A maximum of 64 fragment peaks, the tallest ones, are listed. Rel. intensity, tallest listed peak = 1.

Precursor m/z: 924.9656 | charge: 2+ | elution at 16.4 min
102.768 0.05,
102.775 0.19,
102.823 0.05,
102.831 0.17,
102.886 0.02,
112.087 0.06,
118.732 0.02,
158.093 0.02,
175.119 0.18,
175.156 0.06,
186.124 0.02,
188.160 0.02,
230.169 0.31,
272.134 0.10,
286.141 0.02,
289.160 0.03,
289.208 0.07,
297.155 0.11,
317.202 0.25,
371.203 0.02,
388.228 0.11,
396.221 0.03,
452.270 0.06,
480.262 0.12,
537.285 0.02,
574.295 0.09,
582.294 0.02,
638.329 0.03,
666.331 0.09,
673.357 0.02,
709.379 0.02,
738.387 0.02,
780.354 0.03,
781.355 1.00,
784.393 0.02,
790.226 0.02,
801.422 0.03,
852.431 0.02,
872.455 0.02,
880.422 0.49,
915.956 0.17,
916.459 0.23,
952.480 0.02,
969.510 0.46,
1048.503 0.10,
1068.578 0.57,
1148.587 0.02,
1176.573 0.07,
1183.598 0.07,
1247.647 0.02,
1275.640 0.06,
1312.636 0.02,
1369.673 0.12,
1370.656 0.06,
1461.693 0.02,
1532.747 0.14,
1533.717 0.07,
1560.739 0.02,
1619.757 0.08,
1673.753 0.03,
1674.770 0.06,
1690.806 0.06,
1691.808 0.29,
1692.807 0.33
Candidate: [TMT6plex]-SYGEDVPAQVGEVNR
Reliability: high
Elemental formula: C76[13C]4H126N21[15N]O28 | Calculated mass: 1847.9216 Da | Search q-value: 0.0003 | Observed mass: 1847.917 Da | Residues whose order the peaks leave open: G11-E12
Fragment annotation:
ion	m/z
imm R-NH3	112.087
y1-NH3	158.093
y1	175.119
intact tag	230.169
y2-NH3	272.134
int. VGE	286.141
y2	289.160
a1	289.208
int. PAQ	297.155
b1	317.202
y3-NH3	371.203
y3	388.228
int. VPAQ	396.221
a2	452.270
b2	480.262
b3	537.285
y5	574.295
a4	638.329
b4	666.331
y6	673.357
b5	781.355
y7-NH3	784.393
y7	801.422
a6	852.431
y8	872.455
b6	880.422
prec-H2O 2+	915.956
prec-NH3 2+	916.459
y9-NH3	952.480
y9	969.510
b8	1048.503
y10	1068.578
b9	1176.573
y11	1183.598
a10	1247.647
b10	1275.640
y12	1312.636
y13	1369.673
b12	1461.693
y14	1532.747

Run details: The sample is from Qipengyuania flava. Sample details: strain: 21-3; genome: CP032228; material: cells; genotype: wild type; medium: 2216E marine broth in artificial seawater. Proteins were proteolysed with trypsin. Spectra from Q Exactive Plus, fragmentation method HCD.